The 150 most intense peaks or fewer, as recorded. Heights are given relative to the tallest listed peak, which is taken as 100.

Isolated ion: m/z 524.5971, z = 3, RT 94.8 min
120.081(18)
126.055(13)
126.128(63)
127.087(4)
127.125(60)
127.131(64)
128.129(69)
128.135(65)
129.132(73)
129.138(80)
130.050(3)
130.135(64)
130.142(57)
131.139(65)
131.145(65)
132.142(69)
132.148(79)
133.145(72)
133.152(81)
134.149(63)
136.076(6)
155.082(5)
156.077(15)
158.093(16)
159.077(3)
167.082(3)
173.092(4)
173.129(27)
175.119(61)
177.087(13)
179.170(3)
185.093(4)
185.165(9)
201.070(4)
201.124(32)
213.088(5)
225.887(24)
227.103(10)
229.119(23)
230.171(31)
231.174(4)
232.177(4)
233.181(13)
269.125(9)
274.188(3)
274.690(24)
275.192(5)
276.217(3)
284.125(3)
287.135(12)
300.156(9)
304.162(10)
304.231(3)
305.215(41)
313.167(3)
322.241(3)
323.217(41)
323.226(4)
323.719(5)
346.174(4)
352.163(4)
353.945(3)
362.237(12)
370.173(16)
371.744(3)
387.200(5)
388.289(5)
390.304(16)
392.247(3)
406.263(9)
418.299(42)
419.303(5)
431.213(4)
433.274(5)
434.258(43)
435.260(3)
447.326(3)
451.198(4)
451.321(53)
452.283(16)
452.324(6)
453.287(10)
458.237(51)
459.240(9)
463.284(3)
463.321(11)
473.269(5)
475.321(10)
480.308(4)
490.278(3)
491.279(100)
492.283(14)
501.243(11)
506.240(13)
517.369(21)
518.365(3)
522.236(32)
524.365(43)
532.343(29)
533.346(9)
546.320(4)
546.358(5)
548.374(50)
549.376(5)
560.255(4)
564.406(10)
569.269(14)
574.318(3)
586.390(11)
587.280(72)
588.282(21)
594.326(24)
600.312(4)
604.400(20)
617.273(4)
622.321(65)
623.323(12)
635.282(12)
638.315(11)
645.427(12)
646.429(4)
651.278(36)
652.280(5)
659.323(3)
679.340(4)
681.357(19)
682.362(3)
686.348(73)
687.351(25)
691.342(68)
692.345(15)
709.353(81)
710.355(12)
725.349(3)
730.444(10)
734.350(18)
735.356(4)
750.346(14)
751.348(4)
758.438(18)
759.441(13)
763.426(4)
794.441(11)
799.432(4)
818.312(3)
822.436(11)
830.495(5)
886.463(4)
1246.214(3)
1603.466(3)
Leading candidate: (tmtpro)-EGMSIVEAM(ox)ER (prob. 99%)
Mods: a TMTpro tag on the N-terminus and oxidation on M9 | Calculated mass: 1570.7656 Da | Precursor mass error: +2.5 ppm | Cleavages seen: 10 of 10 | Order taken from the database: none
Fragment annotation: 126.128 = reporter, 127.125 = reporter, 127.131 = reporter, 128.129 = reporter, 128.135 = reporter, 129.132 = reporter, 129.138 = reporter, 130.135 = reporter, 130.142 = reporter, 131.139 = reporter, 131.145 = reporter, 132.142 = reporter, 132.148 = reporter, 133.145 = reporter, 133.152 = reporter, 134.149 = reporter, 158.093 = y1-NH3, 175.119 = y1, 287.135 = y2-NH3, 300.156 = internal VEA, 304.162 = y2, 305.215 = whole tag, 387.200 = y3-CH4SO, 406.263 = a1, 434.258 = b1, 435.260 = b1 13C, 451.198 = y3, 458.237 = y4-CH4SO, 459.240 = y4-CH4SO 13C, 463.284 = a2, 473.269 = b2-H2O, 491.279 = b2, 492.283 = b2 13C, 522.236 = y4, 587.280 = y5-CH4SO, 588.282 = y5-CH4SO 13C, 594.326 = a3, 622.321 = b3, 623.323 = b3 13C, 651.278 = y5, 652.280 = y5 13C, 681.357 = a4, 682.362 = a4 13C, 686.348 = y6-CH4SO, 687.351 = y6-CH4SO 13C, 691.342 = b4-H2O, 692.345 = b4-H2O 13C, 709.353 = b4, 710.355 = b4 13C, 750.346 = y6, 751.348 = y6 13C, 794.441 = a5, 799.432 = y7-CH4SO, 822.436 = b5, 886.463 = y8-CH4SO

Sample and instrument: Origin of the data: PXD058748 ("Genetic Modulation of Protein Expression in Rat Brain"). This one is from Rattus norvegicus. Sample conditions: material: whole brain. enzyme=trypsin. The instrument was Orbitrap Fusion, and the fragmentation method was HCD.